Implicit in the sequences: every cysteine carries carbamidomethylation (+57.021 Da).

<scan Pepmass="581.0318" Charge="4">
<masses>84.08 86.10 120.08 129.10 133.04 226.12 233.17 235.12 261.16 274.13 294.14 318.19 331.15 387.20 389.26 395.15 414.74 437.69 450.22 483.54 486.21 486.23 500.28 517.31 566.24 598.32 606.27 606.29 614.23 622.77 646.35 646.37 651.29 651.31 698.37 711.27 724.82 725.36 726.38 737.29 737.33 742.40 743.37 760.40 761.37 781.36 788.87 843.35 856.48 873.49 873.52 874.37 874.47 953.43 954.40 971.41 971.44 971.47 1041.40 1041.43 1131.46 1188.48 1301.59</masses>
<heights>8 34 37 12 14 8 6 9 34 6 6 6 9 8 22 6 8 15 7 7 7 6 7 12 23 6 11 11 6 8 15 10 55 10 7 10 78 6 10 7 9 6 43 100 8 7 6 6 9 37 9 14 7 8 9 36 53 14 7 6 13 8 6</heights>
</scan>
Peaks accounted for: 261.16 [y2 +NK]; 606.27 [y5 +TED]; 737.33 [y6 +M]; 874.37 [y7 +H]; 437.69 [y7++]; 971.44 [y8 +P]; 486.21 [y8++]; 1131.46 [y9 +C]; 566.24 [y9++]; 622.77 [y10++ +I]; 651.29 [y11++ +G]; 724.82 [y12++ +F]; 483.54 [y12+++]; 781.36 [y13++ +I]; 389.26 [b3 +KFI]; 517.31 [b4 +Q]; 646.35 [b5 +E]; 760.40 [b6 +N]; 873.49 [b7 +I]; 606.29 [b15+++]; 129.10 [y1-H2O]; 953.43 [y8-H2O]; 954.40 [y8-NH3]; 500.28 [b4-NH3]; 742.40 [b6-H2O]; 743.37 [b6-NH3]; 235.12 [int(PH)]; 331.15 [int(GIC)]; 395.15 [int(CPH)]; 84.08 [imm(K-NH3)]; 86.10 [imm(L/I)]; 120.08 [imm(F)]; 133.04 [imm(C(cam))]
Proposed peptides:
- KFIQENIFGICPHMTEDNK - 0.99
Molecular formula: C102H157N27O31S2 | Precursor mass error: +0.0 ppm | Explained intensity: 74% | Cleavages seen: 14 of 18

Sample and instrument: The sample was sourced from Homo sapiens. Enzyme used for proteolysis: trypsin. MS used: TripleTOF 5600.